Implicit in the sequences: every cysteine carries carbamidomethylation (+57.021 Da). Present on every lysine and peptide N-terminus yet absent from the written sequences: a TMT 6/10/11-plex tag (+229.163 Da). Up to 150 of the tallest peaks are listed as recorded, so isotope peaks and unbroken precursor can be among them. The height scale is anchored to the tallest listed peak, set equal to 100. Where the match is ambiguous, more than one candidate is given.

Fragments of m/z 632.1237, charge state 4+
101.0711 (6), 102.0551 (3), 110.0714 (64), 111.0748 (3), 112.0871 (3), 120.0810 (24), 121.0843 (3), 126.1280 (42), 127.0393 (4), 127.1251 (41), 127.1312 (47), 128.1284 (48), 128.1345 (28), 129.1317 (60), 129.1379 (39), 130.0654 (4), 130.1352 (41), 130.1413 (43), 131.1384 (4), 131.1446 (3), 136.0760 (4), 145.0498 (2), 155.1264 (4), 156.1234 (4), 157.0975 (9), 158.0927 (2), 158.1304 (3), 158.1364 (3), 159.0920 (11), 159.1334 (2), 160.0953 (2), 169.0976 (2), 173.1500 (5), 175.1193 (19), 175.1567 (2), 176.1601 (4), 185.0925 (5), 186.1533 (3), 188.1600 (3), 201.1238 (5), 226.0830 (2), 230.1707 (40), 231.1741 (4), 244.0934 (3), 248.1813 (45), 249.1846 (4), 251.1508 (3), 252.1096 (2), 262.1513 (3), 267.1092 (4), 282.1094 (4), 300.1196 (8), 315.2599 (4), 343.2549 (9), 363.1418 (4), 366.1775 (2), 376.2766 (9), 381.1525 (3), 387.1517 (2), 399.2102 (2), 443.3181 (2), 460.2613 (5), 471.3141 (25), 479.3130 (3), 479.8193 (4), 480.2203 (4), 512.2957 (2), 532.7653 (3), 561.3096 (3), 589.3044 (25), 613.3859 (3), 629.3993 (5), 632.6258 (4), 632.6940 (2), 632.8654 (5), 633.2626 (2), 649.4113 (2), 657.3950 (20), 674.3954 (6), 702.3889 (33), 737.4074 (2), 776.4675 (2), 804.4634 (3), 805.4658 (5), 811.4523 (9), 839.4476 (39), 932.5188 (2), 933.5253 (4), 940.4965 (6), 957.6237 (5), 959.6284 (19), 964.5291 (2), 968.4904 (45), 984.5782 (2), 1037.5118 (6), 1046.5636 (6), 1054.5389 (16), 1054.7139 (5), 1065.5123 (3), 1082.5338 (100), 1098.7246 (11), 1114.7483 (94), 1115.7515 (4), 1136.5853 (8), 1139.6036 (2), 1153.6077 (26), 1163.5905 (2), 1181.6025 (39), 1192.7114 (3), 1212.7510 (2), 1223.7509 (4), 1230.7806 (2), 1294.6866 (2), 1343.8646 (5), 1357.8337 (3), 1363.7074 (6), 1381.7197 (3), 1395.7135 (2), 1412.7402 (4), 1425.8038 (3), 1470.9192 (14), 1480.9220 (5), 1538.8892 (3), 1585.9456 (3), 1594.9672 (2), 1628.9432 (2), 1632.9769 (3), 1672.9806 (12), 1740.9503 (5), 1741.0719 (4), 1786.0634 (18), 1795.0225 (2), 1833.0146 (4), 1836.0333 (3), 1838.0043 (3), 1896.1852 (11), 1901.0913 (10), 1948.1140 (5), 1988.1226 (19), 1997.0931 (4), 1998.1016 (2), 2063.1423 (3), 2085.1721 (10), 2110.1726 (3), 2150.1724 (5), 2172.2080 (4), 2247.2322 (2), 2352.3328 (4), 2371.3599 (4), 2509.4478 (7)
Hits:
1. LQWFQNHLDPQKKR | very high, 99%
Chemical formula: C108[13C]12H188N29[15N]3O27 | Calculated monoisotopic mass: 2524.4635 Da | Precursor error: +0.9 ppm | Explained intensity: 48% | Bond coverage: 8 of 13 | Protein: Translation machinery-associated protein 16 (TMA16, Q96EY4) | Protein positions: 55-68
Ion assignments:
mz,ion
1114.7483,y5
110.0714,imm H
129.1317,reporter
128.1284,reporter
127.1312,reporter
130.1413,reporter
126.1280,reporter
130.1352,reporter
127.1251,reporter
230.1707,whole tag
129.1379,reporter
128.1345,reporter
471.3141,b2
120.0810,imm F
657.3950,b3
175.1193,y1
159.0920,imm W
343.2549,b1
1046.5636,b6
101.0711,imm Q
629.3993,a3
1115.7515,y5 M+1
231.1741,whole tag M+1
480.2203,int NHLD
131.1384,reporter
315.2599,a1
111.0748,imm H M+1
112.0871,imm R-NH3
121.0843,imm F M+1
804.4634,b4
131.1446,reporter
160.0953,imm W M+1
932.5188,b5
776.4675,a4
158.0927,y1-NH3
366.1775,int HLD
443.3181,a2
1212.7510,y6-NH3

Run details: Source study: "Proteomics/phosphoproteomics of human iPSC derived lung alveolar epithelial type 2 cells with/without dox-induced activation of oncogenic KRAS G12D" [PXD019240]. The biological material was derived from Homo sapiens. Sample conditions: strain: iPSC line with NKX2-1 GFP and SFTPC tdTomato reporters; material: iPSC-derived alveolar epithelial type 2 cells; genotype: doxycycline-inducible KRAS G12D in AAVS1; extract: whole proteome; tmt mix: doxycycline vs vehicle. The peptides come from proteins digested with trypsin. The experiment used Q Exactive HF-X as its mass spectrometer. Fragment m/z values are singly charged equivalents where a charge could be assigned, and as recorded otherwise.